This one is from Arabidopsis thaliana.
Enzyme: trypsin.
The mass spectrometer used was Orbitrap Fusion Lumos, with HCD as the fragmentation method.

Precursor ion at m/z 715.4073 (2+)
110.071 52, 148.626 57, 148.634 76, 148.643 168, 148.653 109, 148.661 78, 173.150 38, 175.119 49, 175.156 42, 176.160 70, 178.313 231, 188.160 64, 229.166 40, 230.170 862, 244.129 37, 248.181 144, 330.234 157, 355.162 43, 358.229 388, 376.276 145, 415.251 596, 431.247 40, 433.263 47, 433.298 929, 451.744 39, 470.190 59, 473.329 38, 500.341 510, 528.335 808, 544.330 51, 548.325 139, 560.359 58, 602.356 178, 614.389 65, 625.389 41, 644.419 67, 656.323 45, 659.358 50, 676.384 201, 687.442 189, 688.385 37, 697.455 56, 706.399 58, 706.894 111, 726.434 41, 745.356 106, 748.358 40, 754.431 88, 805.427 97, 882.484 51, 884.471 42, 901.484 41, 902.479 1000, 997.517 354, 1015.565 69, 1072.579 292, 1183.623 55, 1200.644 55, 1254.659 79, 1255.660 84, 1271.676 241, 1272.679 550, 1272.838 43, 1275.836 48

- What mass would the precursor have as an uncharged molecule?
  Evaluating 2 × (m/z − 1.00728) gives 1428.800 Da.

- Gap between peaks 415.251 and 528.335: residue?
  Here the gap is 113.084, a match for leucine or isoleucine (L/I) with its residue mass of 113.084.

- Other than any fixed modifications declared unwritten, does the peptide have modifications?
  Yes, this peptide carries a TMT 6/10/11-plex tag on the N-terminus, deamidation on N7 and a TMT 6/10/11-plex tag on K9.

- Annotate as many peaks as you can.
  m/z 230.170: intact tag
m/z 330.234: a1
m/z 355.162: int(PEQ)
m/z 358.229: b1
m/z 376.276: y1
m/z 415.251: b2
m/z 433.298: y2
m/z 451.744: y6^2
m/z 470.190: int(PEQN(deam))
m/z 500.341: a3
m/z 528.335: b3
m/z 548.325: y3
m/z 625.389: b4
m/z 659.358: y4-NH3
m/z 676.384: y4
m/z 706.399: prec-H2O^2
m/z 706.894: prec-NH3^2
m/z 726.434: a5
m/z 754.431: b5
m/z 805.427: y5
m/z 882.484: b6
m/z 884.471: y6-H2O
m/z 902.479: y6
m/z 997.517: b7
m/z 1015.565: y7
m/z 1072.579: y8

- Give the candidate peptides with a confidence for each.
  (tmt)-QGLPEQN(deam)GK(tmt)
Confidence: 0.99

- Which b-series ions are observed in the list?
  b1, b2, b3, b4, b5, b6 and b7.

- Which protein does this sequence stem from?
  Photosystem I reaction center subunit V, chloroplastic (PSAG, Q9S7N7), residues 94 to 102 (not unique: other genes encoding it, 2).